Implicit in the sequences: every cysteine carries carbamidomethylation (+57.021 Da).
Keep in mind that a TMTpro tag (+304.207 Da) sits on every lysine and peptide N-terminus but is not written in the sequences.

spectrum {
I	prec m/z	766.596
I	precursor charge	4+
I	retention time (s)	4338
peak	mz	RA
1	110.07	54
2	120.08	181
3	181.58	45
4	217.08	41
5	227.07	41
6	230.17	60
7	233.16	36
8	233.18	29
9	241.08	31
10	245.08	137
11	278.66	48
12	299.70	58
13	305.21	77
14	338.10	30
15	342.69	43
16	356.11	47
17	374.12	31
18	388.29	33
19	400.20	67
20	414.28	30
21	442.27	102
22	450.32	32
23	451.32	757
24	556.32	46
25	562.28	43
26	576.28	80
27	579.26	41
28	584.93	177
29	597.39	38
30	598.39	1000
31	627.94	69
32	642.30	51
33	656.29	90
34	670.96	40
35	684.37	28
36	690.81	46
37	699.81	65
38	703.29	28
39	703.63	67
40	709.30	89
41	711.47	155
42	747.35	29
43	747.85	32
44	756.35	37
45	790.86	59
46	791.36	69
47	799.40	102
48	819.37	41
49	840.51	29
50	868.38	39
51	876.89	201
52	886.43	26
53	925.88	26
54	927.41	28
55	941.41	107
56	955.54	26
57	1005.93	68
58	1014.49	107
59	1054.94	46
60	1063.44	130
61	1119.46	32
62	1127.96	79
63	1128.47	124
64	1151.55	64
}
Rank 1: HNQDSQHCS(ph)LSGDEEDELFK
Certainty: 0.55
Alternatives: HNQDSQHCSLS(ph)GDEEDELFK, probability 0.40
Peak identities, taking the likeliest candidate:
598.39  y2
451.32  y1
120.08  imm F
711.47  y3
245.08  DE internal
1063.44  b16-H3PO4++
1128.47  b17-H3PO4++ isotope
1014.49  b6
941.41  b14-H3PO4++
799.40  b4
442.27  b1
656.29  b8++
576.28  b7++
1127.96  b17-H3PO4++
305.21  intact tag
791.36  b11-H3PO4++ isotope
1005.93  b15-H3PO4++
400.20  b4++
1151.55  b7
790.86  b11-H3PO4++
299.70  y2++
110.07  imm H
278.66  b2++
356.11  DEE-H2O internal
556.32  b2
690.81  b9-H3PO4++
342.69  b3++
227.07  DE-H2O internal
217.08  DE-CO internal
819.37  b12-H3PO4++
747.85  b10-H3PO4++ isotope
374.12  DEE internal
414.28  a1
840.51  y4
747.35  b10-H3PO4++
684.37  b3
955.54  y5
925.88  b13++
886.43  b5

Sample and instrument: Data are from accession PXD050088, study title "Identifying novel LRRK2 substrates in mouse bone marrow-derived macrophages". The sample was obtained from Mus musculus. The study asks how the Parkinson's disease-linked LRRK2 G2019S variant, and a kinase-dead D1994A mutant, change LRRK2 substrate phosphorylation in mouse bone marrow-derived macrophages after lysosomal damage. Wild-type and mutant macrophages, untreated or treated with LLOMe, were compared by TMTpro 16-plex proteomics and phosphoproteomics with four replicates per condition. Sample conditions: material: bone marrow-derived macrophages. Digested with trypsin. Mass spectrometer: Orbitrap Eclipse. Fragmentation method: HCD.